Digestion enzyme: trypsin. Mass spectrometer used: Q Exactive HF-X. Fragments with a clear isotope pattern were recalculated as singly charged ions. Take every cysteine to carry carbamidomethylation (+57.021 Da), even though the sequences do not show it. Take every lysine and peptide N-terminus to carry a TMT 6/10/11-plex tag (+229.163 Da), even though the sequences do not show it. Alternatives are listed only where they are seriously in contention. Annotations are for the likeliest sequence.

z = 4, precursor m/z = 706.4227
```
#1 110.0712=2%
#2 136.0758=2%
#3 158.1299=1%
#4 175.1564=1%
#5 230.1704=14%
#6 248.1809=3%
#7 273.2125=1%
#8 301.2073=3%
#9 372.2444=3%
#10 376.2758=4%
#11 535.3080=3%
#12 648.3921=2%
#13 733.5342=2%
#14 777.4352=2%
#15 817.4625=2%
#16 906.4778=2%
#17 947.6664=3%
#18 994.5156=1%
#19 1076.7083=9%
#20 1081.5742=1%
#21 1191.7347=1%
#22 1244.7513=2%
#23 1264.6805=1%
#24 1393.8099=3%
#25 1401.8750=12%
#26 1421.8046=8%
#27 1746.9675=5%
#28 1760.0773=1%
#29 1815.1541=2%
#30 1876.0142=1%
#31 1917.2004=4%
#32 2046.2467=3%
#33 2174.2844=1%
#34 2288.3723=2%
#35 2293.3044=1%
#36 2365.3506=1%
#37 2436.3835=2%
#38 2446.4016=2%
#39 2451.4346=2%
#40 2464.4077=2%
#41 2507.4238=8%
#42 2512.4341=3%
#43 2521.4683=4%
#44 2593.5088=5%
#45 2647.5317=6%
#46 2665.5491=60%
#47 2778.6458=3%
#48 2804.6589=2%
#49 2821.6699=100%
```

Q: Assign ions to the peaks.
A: 376.2758 [y1], 733.5342 [y2], 947.6664 [y4], 1076.7083 [y5], 1191.7347 [y6], 1401.8750 [y8], 1917.2004 [y11], 2046.2467 [y12], 2288.3723 [y14], 2451.4346 [y15], 301.2073 [b1], 372.2444 [b2], 535.3080 [b3], 648.3921 [b4], 777.4352 [b5], 906.4778 [b6], 1421.8046 [b9], 1746.9675 [b12], 1876.0142 [b13], 273.2125 [a1], 1393.8099 [a9], 136.0758 [imm Y], 230.1704 [whole tag]

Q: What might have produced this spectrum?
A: AAYLQ(deam)ETGKPLDETLKK 0.99